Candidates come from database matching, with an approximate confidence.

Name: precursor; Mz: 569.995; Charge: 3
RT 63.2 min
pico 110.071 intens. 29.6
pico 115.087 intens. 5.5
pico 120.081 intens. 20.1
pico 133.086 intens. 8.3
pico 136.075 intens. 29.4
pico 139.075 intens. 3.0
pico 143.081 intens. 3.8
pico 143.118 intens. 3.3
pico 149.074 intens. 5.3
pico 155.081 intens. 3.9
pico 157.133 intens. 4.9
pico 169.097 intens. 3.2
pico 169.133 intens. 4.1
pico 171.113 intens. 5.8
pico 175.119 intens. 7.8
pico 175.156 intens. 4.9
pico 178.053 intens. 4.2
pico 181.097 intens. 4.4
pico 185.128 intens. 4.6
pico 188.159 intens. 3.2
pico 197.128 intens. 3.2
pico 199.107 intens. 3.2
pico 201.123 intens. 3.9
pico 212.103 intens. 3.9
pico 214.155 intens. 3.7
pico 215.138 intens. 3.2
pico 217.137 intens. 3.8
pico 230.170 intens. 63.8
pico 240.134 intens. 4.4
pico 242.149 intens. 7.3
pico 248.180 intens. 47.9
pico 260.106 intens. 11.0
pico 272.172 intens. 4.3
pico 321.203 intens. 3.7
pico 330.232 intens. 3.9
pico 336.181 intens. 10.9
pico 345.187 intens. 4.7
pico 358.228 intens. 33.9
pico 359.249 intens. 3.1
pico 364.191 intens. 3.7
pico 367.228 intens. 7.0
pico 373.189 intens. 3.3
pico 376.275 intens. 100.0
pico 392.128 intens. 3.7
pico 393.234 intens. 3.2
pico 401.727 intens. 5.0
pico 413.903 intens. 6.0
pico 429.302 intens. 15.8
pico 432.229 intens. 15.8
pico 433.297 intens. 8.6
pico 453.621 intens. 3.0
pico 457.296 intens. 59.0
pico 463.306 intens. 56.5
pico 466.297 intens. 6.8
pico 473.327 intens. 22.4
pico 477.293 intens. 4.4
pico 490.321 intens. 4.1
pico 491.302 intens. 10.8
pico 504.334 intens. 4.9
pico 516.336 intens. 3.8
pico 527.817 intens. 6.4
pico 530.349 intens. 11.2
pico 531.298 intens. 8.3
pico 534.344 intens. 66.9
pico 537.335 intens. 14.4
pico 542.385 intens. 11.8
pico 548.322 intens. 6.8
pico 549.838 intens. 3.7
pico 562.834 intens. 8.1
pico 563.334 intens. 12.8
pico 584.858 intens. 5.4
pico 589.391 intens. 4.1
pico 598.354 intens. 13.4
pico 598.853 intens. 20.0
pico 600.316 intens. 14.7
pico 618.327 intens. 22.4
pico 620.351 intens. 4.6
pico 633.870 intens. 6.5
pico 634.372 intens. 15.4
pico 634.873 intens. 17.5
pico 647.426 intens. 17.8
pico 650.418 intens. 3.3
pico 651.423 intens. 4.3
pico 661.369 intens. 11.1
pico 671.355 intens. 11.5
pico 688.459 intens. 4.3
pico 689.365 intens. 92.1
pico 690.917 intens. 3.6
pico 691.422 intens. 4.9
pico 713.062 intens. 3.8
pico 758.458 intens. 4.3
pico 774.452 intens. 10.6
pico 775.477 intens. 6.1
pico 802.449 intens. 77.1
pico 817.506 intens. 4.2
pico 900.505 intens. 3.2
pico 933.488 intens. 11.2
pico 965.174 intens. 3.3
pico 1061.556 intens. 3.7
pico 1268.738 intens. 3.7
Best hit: (+229.16)-SDVSALMQLASK(+229.16) (very high)
Formula: C68[13C]8H132N16[15N]2O23S; Calculated mass: 1706.9643 Da; Bonds covered: 10 of 11; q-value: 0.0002; Measured neutral mass: 1706.963 Da; Order not shown by the fragments: S1-D2
Labelled peaks: 376.275 -> y1, 463.306 -> y2, 534.344 -> y3, 647.426 -> y4, 393.234 -> y9³⁺, 432.229 -> b2, 531.298 -> b3, 618.327 -> b4, 689.365 -> b5, 802.449 -> b6, 933.488 -> b7, 1061.556 -> b8, 359.249 -> y1-NH3, 516.336 -> y3-H2O, 758.458 -> y5-NH3, 600.316 -> b4-H2O, 671.355 -> b5-H2O, 661.369 -> a5, 774.452 -> a6, 373.189 -> internal-LMQ, 230.170 -> cleaved tag

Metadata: Protein digestion was performed with trypsin.